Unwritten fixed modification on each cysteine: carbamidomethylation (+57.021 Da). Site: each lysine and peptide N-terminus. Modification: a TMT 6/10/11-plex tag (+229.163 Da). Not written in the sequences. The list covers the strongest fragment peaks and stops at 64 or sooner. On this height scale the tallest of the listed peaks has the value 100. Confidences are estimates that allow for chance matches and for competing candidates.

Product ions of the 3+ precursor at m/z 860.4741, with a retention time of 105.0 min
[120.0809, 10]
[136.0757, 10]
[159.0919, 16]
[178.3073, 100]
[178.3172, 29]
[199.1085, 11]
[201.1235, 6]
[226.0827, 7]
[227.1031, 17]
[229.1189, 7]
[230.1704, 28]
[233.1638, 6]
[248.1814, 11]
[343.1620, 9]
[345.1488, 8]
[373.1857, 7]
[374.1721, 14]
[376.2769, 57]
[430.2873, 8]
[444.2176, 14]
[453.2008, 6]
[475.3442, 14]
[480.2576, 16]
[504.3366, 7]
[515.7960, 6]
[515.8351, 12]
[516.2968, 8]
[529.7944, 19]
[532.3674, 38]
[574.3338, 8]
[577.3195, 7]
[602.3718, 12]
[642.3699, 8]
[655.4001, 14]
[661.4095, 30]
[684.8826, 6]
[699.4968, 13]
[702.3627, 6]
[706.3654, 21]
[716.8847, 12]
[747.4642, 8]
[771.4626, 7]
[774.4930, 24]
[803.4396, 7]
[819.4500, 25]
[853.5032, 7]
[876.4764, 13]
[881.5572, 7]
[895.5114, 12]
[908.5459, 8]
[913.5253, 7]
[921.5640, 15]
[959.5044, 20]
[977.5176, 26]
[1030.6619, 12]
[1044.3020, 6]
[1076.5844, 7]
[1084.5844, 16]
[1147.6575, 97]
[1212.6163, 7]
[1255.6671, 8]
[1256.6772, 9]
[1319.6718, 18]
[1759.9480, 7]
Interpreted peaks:
376.2769  y1 +K
475.3442  y2 +V
532.3674  y3 +G
661.4095  y4 +E
774.4930  y5 +I
921.5640  y6 +F
1147.6575  y8 +PE
574.3338  y8²⁺
577.3195  b3 +M[+15.9949]LS
706.3654  b4 +E
819.4500  b5 +I
876.4764  b6 +G
977.5176  b7 +T
1076.5844  b8 +V
1319.6718  b10 +EN
642.3699  b4-CH4SO
913.5253  b7-CH4SO
959.5044  b7-H2O
1255.6671  b10-CH4SO
199.1085  int(PE-CO)
201.1235  int(LS)
227.1031  int(PE)
229.1189  int(VE)
343.1620  int(VEN)
374.1721  int(PEF)
120.0809  Imm-F
230.1704  tag ion
1256.6772  b10-CH4SO iso1
Candidate: M[+15.9949]LSEIGTVENIPEFIEGVK
Probability correct: 99%
Elemental formula: C110[13C]8H193N23[15N]2O36S
Monoisotopic mass: 2578.3970 Da
Precursor error: +1.3 ppm
Intensity explained: 55%
Cleavages seen: 14 of 18
Measured neutral mass: 2578.400 Da

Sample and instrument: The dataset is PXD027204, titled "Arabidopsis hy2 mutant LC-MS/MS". The sample was prepared from Arabidopsis thaliana. Experimental condition: strain: Col-4; material: seedlings; genotype: wild type; medium: half-strength Murashige and Skoog, 1% sucrose, agar; fraction: 5. Digest: trypsin. Instrument: Orbitrap Fusion Lumos (fragmentation by HCD).